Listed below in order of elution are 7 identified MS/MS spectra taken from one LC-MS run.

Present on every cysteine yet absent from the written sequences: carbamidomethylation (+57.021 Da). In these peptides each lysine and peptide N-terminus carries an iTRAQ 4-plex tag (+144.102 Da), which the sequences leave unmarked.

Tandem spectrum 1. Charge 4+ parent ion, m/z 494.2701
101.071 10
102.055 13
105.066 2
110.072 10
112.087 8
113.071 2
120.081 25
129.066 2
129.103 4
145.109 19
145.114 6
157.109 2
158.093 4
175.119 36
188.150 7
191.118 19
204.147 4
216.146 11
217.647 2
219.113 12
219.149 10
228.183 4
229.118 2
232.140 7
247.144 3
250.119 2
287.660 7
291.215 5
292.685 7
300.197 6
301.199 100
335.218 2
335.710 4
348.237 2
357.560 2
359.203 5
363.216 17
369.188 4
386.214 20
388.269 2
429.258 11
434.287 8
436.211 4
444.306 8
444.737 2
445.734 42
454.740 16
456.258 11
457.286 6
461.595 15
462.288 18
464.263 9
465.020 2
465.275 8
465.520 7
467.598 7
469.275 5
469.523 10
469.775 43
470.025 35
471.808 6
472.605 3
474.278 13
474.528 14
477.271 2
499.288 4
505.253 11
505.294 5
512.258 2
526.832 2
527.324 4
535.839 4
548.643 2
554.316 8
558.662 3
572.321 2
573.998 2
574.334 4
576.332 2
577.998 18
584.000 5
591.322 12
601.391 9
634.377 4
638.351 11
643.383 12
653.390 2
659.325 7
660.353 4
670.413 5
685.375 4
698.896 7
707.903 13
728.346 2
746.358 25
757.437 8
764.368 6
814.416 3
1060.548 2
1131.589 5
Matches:
  AFVESQQKS[Phospho]PGKR [very high]
Bond coverage: 7 of 12
Peak identities: 175.119: y1 +R; 601.391: y4 +PGK; 301.199: y4++; 216.146: b1 +A; 363.216: b2 +F; 462.288: b3 +V; 591.322: b4 +E; 764.368: b11++; 157.109: y1-H2O; 158.093: y1-NH3; 292.685: y4-NH3++; 670.413: y5-H3PO4; 335.710: y5-H3PO4++; 471.808: y6-H3PO4++; 535.839: y7-H3PO4++; 643.383: y9-H3PO4++; 707.903: y10-H3PO4++; 757.437: y11-H3PO4++; 660.353: b5-H2O; 638.351: b9-H3PO4++; 188.150: a1; 335.218: a2; 434.287: a3; 469.775: parent-H3PO4++++; 101.071: immonium Q; 102.055: immonium E; 112.087: immonium R-NH3; 120.081: immonium F; 145.109: tag ion; 470.025: parent-H3PO4++++ M+1

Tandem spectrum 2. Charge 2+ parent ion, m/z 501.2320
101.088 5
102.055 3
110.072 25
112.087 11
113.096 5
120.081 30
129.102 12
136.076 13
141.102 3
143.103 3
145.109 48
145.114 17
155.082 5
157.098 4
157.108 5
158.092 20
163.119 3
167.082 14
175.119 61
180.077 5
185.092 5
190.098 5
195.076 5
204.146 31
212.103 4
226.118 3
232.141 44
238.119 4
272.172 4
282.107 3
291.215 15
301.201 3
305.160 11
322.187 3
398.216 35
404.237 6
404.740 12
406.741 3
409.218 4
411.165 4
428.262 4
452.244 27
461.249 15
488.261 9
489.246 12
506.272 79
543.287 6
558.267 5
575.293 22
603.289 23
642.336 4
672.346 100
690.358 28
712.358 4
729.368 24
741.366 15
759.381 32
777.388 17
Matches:
  SPS[Phospho]PSFR [very high]
Bond coverage: 5 of 6
Peak identities: 175.119: y1 +R; 322.187: y2 +F; 409.218: y3 +S; 506.272: y4 +P; 232.141: b1 +S; 157.108: y1-H2O; 158.092: y1-NH3; 305.160: y2-NH3; 488.261: y4-H2O; 489.246: y4-NH3; 575.293: y5-H3PO4; 672.346: y6-H3PO4; 398.216: b3-H3PO4; 729.368: b6-H3PO4; 204.146: a1; 301.201: a2; 452.244: parent-H3PO4++; 157.098: internal-PS-CO; 167.082: internal-PS-H2O; 185.092: internal-PS; 112.087: immonium R-NH3; 120.081: immonium F; 145.109: tag ion

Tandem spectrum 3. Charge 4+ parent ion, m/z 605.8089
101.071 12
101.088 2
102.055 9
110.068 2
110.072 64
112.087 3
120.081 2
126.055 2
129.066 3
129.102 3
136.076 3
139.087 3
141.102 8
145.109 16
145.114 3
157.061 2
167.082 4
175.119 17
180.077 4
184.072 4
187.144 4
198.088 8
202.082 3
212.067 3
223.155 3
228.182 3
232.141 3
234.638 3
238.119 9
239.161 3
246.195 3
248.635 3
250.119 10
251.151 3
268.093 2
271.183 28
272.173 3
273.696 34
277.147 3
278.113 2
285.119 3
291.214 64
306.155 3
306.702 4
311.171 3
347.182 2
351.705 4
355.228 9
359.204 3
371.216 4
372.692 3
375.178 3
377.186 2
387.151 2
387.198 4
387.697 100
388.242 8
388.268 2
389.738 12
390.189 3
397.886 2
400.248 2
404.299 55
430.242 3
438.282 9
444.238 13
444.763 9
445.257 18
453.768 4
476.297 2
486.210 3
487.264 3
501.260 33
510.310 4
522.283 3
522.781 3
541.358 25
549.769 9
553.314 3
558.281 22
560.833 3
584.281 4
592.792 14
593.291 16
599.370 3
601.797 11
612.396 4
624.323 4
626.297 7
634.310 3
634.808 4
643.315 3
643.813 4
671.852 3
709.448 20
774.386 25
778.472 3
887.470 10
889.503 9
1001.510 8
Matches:
  SRPSSDLNNSTLQS[Phospho]PAHLK [very high]
Bond coverage: 12 of 18
Peak identities: 291.214: y1 +K; 404.299: y2 +L; 541.358: y3 +H; 271.183: y3++; 612.396: y4 +A; 306.702: y4++; 709.448: y5 +P; 355.228: y5++; 232.141: b1 +S; 388.242: b2 +R; 774.386: b6; 387.697: b6++; 887.470: b7 +L; 444.238: b7++; 1001.510: b8 +N; 501.260: b8++; 558.281: b9++ +N; 601.797: b10++ +S; 778.472: y6-H3PO4; 389.738: y6-H3PO4++; 453.768: y7-H3PO4++; 510.310: y8-H3PO4++; 560.833: y9-H3PO4++; 371.216: b2-NH3; 234.638: b3-NH3++; 549.769: b9-NH3++; 592.792: b10-H2O++; 643.315: b11-H2O++; 643.813: b11-NH3++; 184.072: internal-NS-H2O; 202.082: internal-NS; 223.155: internal-HL-CO; 251.151: internal-HL; 306.155: internal-PAH; 387.151: internal-PSSD; 101.071: immonium Q; 110.072: immonium H; 112.087: immonium R-NH3; 145.109: tag ion; 593.291: b10-H2O++ M+1

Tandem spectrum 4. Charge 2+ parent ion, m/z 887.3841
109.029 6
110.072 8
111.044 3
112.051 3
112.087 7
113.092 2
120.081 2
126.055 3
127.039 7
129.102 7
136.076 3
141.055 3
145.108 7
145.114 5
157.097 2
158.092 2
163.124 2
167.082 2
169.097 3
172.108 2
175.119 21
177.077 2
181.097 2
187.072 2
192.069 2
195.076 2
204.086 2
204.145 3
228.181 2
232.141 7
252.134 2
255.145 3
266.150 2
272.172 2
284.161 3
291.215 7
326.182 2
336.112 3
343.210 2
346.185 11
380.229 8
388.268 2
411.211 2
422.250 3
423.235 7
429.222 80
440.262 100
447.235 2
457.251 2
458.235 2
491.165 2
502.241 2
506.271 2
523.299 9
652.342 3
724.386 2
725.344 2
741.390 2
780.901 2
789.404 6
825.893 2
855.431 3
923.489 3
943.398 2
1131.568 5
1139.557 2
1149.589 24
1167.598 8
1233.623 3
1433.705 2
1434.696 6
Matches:
  SNT[Phospho]PESIAET[Phospho]PPAR [high]
Bond coverage: 5 of 13
Peak identities: 175.119: y1 +R; 343.210: y3 +PA; 440.262: y4 +P; 232.141: b1 +S; 346.185: b2 +N; 158.092: y1-NH3; 326.182: y3-NH3; 422.250: y4-H2O; 423.235: y4-NH3; 523.299: y5-H3PO4; 652.342: y6-H3PO4; 923.489: y9-H3PO4; 1149.589: y11-H3PO4; 429.222: b3-H3PO4; 855.431: b7-H3PO4; 204.145: a1; 169.097: internal-PA; 266.150: internal-PPA; 112.087: immonium R-NH3; 145.108: tag ion

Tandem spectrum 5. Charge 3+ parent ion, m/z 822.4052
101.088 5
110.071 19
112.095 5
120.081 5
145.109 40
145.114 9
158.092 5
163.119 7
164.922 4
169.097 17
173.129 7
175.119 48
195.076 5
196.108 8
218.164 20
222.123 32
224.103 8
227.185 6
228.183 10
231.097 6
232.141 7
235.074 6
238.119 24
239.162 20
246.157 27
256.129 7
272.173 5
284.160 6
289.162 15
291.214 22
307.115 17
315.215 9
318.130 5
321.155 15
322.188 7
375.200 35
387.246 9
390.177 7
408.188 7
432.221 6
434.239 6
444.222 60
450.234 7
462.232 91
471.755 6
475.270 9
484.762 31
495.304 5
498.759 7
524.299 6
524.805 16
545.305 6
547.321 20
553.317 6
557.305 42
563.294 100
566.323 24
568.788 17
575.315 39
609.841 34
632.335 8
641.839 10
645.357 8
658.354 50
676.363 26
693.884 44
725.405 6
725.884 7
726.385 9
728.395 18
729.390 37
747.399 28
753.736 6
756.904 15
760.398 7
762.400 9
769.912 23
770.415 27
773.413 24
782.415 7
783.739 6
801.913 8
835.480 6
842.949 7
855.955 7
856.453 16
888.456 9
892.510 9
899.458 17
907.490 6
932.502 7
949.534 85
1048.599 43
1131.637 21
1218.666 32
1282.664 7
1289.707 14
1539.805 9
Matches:
  TESITATS[Phospho]PASM[Oxidation]VGGKPGSFR [high]
Bond coverage: 14 of 20
Peak identities: 175.119: y1 +R; 322.188: y2 +F; 563.294: y5 +PGS; 892.510: y7 +GK; 949.534: y8 +G; 475.270: y8++; 1048.599: y9 +V; 524.805: y9++; 1282.664: y11 +SM[Oxidation]; 641.839: y11++; 725.884: y13++ +PA; 246.157: b1 +T; 375.200: b2 +E; 462.232: b3 +S; 575.315: b4 +I; 676.363: b5 +T; 747.399: b6 +A; 158.092: y1-NH3; 196.108: y3-H2O++; 932.502: y8-NH3; 1131.637: y10-CH4SO; 1218.666: y11-CH4SO; 609.841: y11-CH4SO++; 1289.707: y12-CH4SO; 693.884: y13-CH4SO++; 760.398: y14-H3PO4++; 444.222: b3-H2O; 557.305: b4-H2O; 658.354: b5-H2O; 729.390: b6-H2O; 218.164: a1; 434.239: a3; 547.321: a4; 169.097: internal-PA; 235.074: internal-SM[Oxidation]; 238.119: internal-PAS-H2O; 256.129: internal-PAS; 387.246: internal-GGK; 120.081: immonium F; 145.109: tag ion; 726.385: y13++ M+1

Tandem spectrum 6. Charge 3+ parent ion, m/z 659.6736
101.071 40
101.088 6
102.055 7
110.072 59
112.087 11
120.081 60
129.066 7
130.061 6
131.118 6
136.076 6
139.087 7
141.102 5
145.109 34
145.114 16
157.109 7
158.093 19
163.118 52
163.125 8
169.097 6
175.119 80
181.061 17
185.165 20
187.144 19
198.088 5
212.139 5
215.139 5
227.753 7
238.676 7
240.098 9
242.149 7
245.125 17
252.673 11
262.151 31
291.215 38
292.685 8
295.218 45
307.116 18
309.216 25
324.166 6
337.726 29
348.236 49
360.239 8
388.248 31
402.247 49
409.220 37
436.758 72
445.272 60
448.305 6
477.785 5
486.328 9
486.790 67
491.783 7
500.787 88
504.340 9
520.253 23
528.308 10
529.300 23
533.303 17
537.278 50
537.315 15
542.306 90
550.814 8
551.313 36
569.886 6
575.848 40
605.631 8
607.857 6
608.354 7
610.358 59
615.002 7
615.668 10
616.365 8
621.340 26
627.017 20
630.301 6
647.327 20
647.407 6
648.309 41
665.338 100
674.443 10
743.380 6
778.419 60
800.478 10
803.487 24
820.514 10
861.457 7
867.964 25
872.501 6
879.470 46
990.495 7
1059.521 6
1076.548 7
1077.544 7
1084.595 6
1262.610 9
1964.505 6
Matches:
  SKLGES[Phospho]QTLQQFSR [very high]
Bond coverage: 11 of 13
Peak identities: 175.119: y1 +R; 262.151: y2 +S; 409.220: y3 +F; 537.278: y4 +Q; 665.338: y5 +Q; 778.419: y6 +L; 879.470: y7 +T; 504.340: b2 +SK; 252.673: b2++; 309.216: b3++ +L; 674.443: b4 +G; 337.726: b4++; 803.487: b5 +E; 402.247: b5++; 157.109: y1-H2O; 158.093: y1-NH3; 245.125: y2-NH3; 520.253: y4-NH3; 647.327: y5-H2O; 648.309: y5-NH3; 324.166: y5-H2O++; 861.457: y7-H2O; 990.495: y8-NH3; 1076.548: y9-H3PO4; 1262.610: y11-H3PO4; 486.328: b2-H2O; 872.501: b6-H3PO4; 436.758: b6-H3PO4++; 500.787: b7-H3PO4++; 551.313: b8-H3PO4++; 607.857: b9-H3PO4++; 627.017: parent-H3PO4+++; 187.144: internal-TL-CO; 215.139: internal-TL; 242.149: internal-LQ; 101.071: immonium Q; 102.055: immonium E; 112.087: immonium R-NH3; 120.081: immonium F; 145.109: tag ion; 608.354: b9-H3PO4++ M+1; 1077.544: y9-H3PO4 M+1

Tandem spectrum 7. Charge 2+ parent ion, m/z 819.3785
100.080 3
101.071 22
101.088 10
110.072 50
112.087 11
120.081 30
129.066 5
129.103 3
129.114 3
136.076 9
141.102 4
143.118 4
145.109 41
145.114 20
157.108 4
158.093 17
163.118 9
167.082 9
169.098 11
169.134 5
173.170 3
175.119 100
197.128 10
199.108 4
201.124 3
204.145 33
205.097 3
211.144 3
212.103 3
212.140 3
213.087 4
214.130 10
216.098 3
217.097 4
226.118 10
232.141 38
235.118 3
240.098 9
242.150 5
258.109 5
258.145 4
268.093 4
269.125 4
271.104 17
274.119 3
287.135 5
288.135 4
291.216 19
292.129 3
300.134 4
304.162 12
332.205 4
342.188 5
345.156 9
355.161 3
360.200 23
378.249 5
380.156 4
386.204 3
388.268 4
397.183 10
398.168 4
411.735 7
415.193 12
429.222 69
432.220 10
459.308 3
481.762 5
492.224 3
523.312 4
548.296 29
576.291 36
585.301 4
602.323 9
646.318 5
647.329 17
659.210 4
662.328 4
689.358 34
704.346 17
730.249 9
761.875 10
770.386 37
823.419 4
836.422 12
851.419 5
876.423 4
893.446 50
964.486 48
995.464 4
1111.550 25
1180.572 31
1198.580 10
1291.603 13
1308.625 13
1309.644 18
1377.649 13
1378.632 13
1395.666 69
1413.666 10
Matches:
  SQS[Phospho]FAGFSGLQER [very high]
Bond coverage: 11 of 12
Peak identities: 175.119: y1 +R; 304.162: y2 +E; 432.220: y3 +Q; 602.323: y5 +GL; 689.358: y6 +S; 836.422: y7 +F; 893.446: y8 +G; 964.486: y9 +A; 1111.550: y10 +F; 232.141: b1 +S; 360.200: b2 +Q; 157.108: y1-H2O; 158.093: y1-NH3; 287.135: y2-NH3; 415.193: y3-NH3; 585.301: y5-NH3; 876.423: y8-NH3; 1180.572: y11-H3PO4; 1308.625: y12-H3PO4; 342.188: b2-H2O; 429.222: b3-H3PO4; 576.291: b4-H3PO4; 647.329: b5-H3PO4; 704.346: b6-H3PO4; 851.419: b7-H3PO4; 995.464: b9-H3PO4; 204.145: a1; 332.205: a2; 770.386: parent-H3PO4++; 129.066: internal-AG; 205.097: internal-GF; 240.098: internal-QE-H2O; 242.150: internal-LQ; 258.109: internal-QE; 258.145: internal-SGL; 274.119: internal-GFS-H2O; 292.129: internal-GFS; 386.204: internal-SGLQ; 101.071: immonium Q; 112.087: immonium R-NH3; 120.081: immonium F; 129.114: immonium R; 145.109: tag ion

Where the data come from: Taxonomy: Mus musculus. Conditions of this sample: material: primary astrocytes; extract: singly phosphorylated peptides; fraction: 2. The protease used was trypsin. Instrument for these spectra: Q Exactive.